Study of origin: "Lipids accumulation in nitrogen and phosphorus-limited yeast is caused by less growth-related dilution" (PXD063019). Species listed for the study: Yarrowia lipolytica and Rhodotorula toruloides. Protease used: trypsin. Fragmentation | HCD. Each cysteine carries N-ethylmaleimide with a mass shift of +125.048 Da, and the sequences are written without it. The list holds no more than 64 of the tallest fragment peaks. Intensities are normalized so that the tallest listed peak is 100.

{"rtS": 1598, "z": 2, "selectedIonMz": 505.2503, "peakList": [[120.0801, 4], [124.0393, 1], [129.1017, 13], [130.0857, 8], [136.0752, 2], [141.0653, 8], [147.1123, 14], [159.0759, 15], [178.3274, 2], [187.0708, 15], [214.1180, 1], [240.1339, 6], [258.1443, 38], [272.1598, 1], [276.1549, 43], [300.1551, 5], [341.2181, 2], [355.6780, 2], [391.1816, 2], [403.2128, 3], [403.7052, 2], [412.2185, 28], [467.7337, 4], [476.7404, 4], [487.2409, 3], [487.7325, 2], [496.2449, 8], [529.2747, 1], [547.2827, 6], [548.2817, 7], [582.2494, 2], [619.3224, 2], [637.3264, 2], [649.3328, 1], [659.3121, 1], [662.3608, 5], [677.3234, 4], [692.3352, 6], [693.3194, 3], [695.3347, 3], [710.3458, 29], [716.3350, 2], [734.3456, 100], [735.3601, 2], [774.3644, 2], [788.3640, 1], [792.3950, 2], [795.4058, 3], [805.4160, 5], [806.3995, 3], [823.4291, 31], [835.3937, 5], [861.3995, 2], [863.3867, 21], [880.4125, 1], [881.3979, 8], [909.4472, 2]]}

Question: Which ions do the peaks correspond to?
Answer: y1 147.1123 | y2 276.1549 | y3 391.1816 | y4 547.2827 | y5 710.3458 | y5++ 355.6780 | y6 823.4291 | y6++ 412.2185 | y7++ 476.7404 | b2 187.0708 | b3 300.1551 | b5 619.3224 | b6 734.3456 | b7 863.3867 | y1-H2O 129.1017 | y1-NH3 130.0857 | y2-H2O 258.1443 | y4-H2O 529.2747 | y5-H2O 692.3352 | y5-NH3 693.3194 | y6-H2O 805.4160 | y6-NH3 806.3995 | y6-H2O++ 403.2128 | y6-NH3++ 403.7052 | y7-H2O++ 467.7337 | b6-H2O 716.3350 | a2 159.0759 | a3 272.1598 | a7 835.3937 | prec-H2O++ 496.2449 | internal LYRD 548.2817 | imm(Y) 136.0752

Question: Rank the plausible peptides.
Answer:
1. GELYRDEK [0.99]

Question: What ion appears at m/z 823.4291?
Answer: m/z 823.4291, ion y6, the last 6 residues (LYRDEK), charge 1+.